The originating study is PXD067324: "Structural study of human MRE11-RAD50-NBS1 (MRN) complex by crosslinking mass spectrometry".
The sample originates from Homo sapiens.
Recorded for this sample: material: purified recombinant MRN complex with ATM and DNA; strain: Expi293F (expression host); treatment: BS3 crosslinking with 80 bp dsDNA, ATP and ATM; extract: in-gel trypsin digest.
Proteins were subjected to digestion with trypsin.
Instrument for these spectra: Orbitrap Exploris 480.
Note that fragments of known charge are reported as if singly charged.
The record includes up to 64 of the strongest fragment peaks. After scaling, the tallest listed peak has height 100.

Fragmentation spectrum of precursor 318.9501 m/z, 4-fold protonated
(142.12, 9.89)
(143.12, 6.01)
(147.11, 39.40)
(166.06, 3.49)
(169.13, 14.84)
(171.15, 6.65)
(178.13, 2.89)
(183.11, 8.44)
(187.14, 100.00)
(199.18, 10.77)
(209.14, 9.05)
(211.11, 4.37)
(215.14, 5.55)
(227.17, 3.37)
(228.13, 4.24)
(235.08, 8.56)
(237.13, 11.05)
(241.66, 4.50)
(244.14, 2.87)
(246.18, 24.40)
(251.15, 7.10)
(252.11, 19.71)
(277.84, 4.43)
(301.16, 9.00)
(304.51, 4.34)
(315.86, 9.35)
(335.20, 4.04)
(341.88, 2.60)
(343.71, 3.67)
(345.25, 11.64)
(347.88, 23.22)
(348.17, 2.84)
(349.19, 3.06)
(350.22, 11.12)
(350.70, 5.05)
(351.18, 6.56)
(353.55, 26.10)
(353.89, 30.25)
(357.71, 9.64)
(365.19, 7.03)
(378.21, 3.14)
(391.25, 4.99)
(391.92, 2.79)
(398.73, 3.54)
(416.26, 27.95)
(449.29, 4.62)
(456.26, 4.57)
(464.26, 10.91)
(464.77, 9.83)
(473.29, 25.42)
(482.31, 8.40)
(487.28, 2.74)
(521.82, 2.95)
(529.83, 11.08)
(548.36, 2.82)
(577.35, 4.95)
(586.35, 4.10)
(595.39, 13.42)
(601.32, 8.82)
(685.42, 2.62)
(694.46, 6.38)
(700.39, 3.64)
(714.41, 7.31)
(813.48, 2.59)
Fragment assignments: 147.11 = y1 | 187.14 = a2 | 199.18 = internal-IL-CO | 209.14 = internal-HV-CO | 215.14 = b2 | 227.17 = internal-IL | 228.13 = internal-LN | 237.13 = internal-HV | 241.66 = y4^2 | 246.18 = y2 | 251.15 = internal-LH | 252.11 = internal-NH | 277.84 = y7^3 | 315.86 = y8^3 | 345.25 = y3 | 350.22 = internal-HVL | 351.18 = internal-NHV | 353.55 = y9^3 | 353.89 = y9^3+i | 365.19 = internal-LNH | 391.25 = y10^3 | 416.26 = y7^2 | 449.29 = internal-VLHV | 456.26 = b8-NH3^2 | 464.26 = internal-LNHV | 464.77 = b8^2 | 473.29 = y8^2 | 482.31 = y4 | 487.28 = internal-HVLH | 529.83 = y9^2 | 595.39 = y5 | 694.46 = y6
What it could be:
1) TILNHVLHVVK (prob. 0.99)
Mass error: -0.1 ppm; Share of listed intensity explained: 72%; Taxon: Homo sapiens; Stretches of unproven order: none